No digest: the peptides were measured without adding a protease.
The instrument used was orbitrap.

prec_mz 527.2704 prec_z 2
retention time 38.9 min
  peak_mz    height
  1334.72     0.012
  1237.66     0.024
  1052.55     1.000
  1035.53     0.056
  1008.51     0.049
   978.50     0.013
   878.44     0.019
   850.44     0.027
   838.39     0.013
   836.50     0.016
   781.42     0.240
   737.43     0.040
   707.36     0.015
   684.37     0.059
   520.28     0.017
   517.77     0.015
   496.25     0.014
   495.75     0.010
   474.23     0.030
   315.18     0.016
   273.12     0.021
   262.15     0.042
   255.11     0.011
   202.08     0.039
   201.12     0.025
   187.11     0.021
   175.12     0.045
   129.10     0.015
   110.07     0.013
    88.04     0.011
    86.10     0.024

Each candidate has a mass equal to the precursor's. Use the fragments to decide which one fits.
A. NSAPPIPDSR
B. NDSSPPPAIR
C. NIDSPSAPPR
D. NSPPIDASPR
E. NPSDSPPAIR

Answer: A, NSAPPIPDSR. Compare the matched b and y ions: 7 for A, 2 for B, 1 for C, 2 for D and 1 for E.

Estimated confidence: firm, 99%
Assigned peaks:
immonium L/I: 86.10
immonium D: 88.04
y1: 175.12
b2: 202.08
b3-H2O: 255.11
y2: 262.15
b3: 273.12
y4: 474.23
int(PPIPD): 520.28
y6: 684.37
y7: 781.42